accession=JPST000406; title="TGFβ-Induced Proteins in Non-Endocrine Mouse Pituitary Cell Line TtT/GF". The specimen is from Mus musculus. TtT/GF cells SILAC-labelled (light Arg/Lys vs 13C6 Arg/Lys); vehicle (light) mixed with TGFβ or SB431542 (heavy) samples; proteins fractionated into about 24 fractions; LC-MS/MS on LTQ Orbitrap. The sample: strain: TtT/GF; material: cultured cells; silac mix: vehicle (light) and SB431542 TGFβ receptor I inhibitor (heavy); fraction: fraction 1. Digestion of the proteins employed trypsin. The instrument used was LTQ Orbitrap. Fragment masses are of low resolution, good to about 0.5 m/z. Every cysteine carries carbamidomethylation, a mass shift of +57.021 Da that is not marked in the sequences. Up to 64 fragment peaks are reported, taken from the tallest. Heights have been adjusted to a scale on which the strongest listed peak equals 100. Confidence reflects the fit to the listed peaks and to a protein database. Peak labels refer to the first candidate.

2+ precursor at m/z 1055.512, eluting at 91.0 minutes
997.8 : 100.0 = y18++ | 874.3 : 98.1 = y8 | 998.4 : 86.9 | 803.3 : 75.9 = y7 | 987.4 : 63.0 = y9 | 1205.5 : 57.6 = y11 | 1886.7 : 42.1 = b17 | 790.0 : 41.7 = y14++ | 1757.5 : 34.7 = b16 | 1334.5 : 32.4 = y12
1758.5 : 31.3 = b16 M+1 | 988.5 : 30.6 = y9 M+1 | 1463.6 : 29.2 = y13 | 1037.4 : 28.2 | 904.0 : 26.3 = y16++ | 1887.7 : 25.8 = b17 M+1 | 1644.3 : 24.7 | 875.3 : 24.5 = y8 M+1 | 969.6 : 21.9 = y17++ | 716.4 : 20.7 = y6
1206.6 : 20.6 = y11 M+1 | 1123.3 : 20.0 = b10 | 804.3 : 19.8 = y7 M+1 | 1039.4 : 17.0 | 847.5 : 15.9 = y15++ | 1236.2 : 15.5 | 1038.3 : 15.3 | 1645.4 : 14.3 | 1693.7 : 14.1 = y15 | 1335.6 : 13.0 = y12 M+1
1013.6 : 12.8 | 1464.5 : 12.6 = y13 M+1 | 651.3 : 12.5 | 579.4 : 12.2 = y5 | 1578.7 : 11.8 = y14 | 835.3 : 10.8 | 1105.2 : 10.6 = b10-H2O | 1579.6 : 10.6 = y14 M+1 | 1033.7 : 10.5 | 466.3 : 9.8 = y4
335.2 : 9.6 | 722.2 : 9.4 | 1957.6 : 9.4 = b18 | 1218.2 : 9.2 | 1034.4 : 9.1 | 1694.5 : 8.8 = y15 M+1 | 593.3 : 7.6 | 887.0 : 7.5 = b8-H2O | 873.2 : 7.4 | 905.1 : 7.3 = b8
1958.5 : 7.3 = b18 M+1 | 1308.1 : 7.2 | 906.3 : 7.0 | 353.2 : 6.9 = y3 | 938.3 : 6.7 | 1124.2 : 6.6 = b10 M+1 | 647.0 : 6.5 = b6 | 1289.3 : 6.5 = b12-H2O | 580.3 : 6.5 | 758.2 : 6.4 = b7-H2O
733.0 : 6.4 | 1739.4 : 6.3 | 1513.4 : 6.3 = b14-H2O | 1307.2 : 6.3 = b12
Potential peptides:
1. DGMLDDEEFALASHLIEAK[+6.0201] | 0.99
PTMs: a heavy SILAC label on K19
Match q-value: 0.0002